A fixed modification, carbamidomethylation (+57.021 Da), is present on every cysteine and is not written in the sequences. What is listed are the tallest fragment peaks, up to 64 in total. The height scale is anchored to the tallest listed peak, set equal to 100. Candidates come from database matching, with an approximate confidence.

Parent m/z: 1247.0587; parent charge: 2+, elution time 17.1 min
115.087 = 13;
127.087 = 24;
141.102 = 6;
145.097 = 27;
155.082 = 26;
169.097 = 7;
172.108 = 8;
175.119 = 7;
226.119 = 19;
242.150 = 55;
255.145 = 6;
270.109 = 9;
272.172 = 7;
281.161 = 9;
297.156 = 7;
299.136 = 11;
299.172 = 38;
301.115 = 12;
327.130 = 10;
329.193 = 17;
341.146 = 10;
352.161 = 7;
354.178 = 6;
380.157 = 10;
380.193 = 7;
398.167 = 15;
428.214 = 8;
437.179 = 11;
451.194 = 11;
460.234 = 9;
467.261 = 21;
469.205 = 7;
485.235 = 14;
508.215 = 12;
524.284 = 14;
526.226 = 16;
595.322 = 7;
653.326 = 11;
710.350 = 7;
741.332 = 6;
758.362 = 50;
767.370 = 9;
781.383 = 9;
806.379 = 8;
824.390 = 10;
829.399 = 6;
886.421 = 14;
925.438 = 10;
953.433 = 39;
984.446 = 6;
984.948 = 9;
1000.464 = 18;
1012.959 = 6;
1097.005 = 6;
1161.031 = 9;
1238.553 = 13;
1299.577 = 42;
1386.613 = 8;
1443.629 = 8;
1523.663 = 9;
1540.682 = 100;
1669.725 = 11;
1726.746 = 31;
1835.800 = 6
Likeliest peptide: GDAGPAGP[Oxidation]KGEPGSP[Oxidation]GENGAP[Oxidation]GQMGPR (confidence 75%)
Observed mass: 2492.103 Da
Explained peaks:
y16+ 1540.68
internal P[Oxidation]K 242.15
y7+ 758.36
y13+ 1299.58
b11+ 953.43
internal GP[Oxidation]K 299.17
y18+ 1726.75
internal GP 155.08
internal GP-CO 127.09
internal PAGP[Oxidation]K 467.26
internal AGP 226.12
y10+ 1000.46
y3+ 329.19
b7+ 526.23
b5+ 398.17
y9+ 886.42
internal PAGP[Oxidation]KG 524.28
precursor-NH3++ 1238.55
b4+ 301.12
b7-H2O+ 508.22
internal P[Oxidation]GQ 299.14
y17+ 1669.73
b6-H2O+ 451.19
a11+ 925.44
b5-H2O+ 380.16
b10+ 824.39
internal DAGP 341.15
y4+ 460.23
y25++ 1161.03
y20++ iso1 984.95
b9+ 767.37
y16-NH3+ 1523.66
internal P[Oxidation]KGE 428.21
y14+ 1386.61
y15+ 1443.63
b10-H2O+ 806.38
internal PA 169.10
b6+ 469.21
y2+ 272.17
y1+ 175.12
internal AGPA 297.16
y20++ 984.45
y2-NH3+ 255.15
internal PA-CO 141.10
y7-NH3+ 741.33
y23++ 1097.01
y21++ 1012.96
y8+ 829.40

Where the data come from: The sample derives from Homo sapiens. The sample: material: anterior tibialis tendon; extract: fascicle (laser capture). Digest: trypsin. Note that the instrument was Q Exactive.